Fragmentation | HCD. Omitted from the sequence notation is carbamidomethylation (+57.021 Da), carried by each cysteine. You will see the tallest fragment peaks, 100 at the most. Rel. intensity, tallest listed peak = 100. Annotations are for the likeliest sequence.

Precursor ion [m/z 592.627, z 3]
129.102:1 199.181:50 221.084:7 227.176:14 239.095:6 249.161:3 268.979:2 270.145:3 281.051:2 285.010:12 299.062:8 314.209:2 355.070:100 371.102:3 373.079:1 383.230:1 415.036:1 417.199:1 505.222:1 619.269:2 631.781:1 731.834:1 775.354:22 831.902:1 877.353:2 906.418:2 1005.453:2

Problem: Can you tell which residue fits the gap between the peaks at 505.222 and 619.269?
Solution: Gap 114.047: asparagine (N), residue mass 114.043.

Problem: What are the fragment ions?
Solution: 199.181 a2+, 775.354 y14++, 227.176 b2+, 619.269 y6+, 314.209 b3+, 1005.453 y9+, 877.353 y8+, 731.834 y13++, 505.222 y5+, 831.902 y15++, 631.781 y11++, 383.230 b4-H2O+, 417.199 int SSIE

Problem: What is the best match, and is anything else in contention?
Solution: IISSIEQKEENKGGED
Posterior probability: 99%

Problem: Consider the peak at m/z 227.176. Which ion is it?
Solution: m/z 227.176 corresponds to b2+, i.e. the first 2 residues (II), charge 1+.

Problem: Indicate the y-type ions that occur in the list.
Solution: y5, y6, y8, y9, y11, y13, y14 and y15.

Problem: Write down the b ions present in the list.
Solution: b2 and b3.